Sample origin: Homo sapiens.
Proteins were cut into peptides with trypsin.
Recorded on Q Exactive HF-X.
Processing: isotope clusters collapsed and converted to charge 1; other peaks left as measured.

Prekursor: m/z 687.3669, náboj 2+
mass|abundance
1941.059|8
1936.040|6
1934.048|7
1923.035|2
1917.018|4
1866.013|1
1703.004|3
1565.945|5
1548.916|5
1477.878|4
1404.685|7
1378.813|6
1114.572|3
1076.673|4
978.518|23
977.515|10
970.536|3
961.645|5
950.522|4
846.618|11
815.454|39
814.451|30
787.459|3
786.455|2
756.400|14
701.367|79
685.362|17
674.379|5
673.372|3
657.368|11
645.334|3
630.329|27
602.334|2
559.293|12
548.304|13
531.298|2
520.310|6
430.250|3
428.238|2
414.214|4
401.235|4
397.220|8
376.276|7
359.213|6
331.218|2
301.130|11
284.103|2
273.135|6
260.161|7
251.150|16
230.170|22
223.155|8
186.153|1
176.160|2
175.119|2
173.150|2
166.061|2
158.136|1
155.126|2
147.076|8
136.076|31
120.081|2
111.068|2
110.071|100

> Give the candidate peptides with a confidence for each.
[+229.1629]-EAEAAIYHLQ - 0.99

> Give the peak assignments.
147.076 [y1], 260.161 [y2], 397.220 [y3], 673.372 [y5], 359.213 [b1], 430.250 [b2], 559.293 [b3], 630.329 [b4], 701.367 [b5], 814.451 [b6], 977.515 [b7], 1114.572 [b8], 331.218 [a1], 531.298 [a3], 602.334 [a4], 786.455 [a6], 223.155 [int HL-CO], 251.150 [int HL], 273.135 [int YH-CO], 301.130 [int YH], 414.214 [int IYH], 110.071 [immonium H], 136.076 [immonium Y], 230.170 [intact tag]